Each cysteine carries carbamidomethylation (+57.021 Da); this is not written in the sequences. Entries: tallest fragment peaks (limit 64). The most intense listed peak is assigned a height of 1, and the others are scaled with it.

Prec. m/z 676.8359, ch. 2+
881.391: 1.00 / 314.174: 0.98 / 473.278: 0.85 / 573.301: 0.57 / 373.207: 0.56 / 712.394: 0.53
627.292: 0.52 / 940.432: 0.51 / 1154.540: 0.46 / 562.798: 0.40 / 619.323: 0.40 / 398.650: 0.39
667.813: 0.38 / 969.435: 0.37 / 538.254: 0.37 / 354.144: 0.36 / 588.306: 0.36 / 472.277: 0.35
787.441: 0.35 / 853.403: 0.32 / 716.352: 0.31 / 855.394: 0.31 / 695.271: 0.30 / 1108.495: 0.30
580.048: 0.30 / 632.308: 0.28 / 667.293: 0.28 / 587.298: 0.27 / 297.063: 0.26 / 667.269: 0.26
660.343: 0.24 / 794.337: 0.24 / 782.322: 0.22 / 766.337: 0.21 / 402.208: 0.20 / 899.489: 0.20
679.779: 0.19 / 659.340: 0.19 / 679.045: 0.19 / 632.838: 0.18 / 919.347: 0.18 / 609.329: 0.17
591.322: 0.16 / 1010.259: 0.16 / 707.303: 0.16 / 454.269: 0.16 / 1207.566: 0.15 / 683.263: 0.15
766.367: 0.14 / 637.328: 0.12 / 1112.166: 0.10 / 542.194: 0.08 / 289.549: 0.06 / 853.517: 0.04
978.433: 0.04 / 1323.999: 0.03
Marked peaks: b3 at 314.174, y4-H2O at 454.269, y4 at 472.277, y5 at 587.298, a6 at 609.329, b6-H2O at 619.323, y11(2+) at 627.292, b6 at 637.328, y6 at 716.352, b7 at 766.367, y7 at 853.403, b8 at 881.391, y8 at 940.432, y10 at 1154.540
Leading candidate: VVDVSHEDPEVK
Confidence: near certain
Precursor error: -3.5 ppm | Intensity explained: 34% | Bond coverage: 8 of 11 | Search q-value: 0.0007 | Cleavage: one end was not made by the enzyme | Residues whose order the peaks leave open: P9-K12

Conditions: Proteolytic enzyme: trypsin. Data were collected on Q Exactive.